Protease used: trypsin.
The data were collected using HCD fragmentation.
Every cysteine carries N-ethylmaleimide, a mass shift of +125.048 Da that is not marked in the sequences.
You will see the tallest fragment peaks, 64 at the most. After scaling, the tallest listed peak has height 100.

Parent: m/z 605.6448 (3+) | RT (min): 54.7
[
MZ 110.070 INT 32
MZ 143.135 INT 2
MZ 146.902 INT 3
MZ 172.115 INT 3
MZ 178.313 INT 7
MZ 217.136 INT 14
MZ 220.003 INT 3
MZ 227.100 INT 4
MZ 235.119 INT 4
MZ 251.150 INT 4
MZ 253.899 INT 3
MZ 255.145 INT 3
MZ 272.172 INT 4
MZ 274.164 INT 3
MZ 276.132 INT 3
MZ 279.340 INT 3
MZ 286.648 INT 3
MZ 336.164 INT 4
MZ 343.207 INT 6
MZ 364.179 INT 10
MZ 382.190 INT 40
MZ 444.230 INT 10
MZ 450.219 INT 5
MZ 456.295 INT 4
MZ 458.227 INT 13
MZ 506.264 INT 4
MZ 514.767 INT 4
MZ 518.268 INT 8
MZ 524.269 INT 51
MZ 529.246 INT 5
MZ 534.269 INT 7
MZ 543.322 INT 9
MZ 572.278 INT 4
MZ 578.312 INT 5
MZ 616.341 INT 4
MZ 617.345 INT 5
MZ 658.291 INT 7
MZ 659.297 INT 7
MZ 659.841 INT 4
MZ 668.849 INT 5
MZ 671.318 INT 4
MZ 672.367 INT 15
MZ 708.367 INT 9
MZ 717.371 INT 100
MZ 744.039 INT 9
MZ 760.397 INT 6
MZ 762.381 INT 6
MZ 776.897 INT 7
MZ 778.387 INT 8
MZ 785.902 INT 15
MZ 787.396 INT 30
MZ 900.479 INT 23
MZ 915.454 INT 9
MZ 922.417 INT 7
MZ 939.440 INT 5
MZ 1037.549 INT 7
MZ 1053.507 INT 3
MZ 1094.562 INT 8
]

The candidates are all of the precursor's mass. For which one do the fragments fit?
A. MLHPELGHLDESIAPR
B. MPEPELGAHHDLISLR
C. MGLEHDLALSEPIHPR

MLHPELGHLDESIAPR, option A.

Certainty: high
Marked peaks: 110.070 [imm(H)] | 217.136 [a2] | 227.100 [int. PE] | 235.119 [int. HP] | 251.150 [int. LH] | 255.145 [y2-NH3] | 272.172 [y2] | 343.207 [y3] | 364.179 [b3-H2O] | 382.190 [b3] | 456.295 [y4] | 458.227 [b8++] | 514.767 [b9++] | 524.269 [y14+++] | 534.269 [int. PELGH] | 543.322 [y5] | 572.278 [b10++] | 659.841 [y12-H2O++] | 668.849 [y12++] | 671.318 [b12-H2O++] | 672.367 [y6] | 708.367 [y13-H2O++] | 717.371 [y13++] | 776.897 [y14-H2O++] | 778.387 [b7] | 785.902 [y14++] | 787.396 [y7] | 900.479 [y8] | 915.454 [b8] | 1037.549 [y9] | 1094.562 [y10]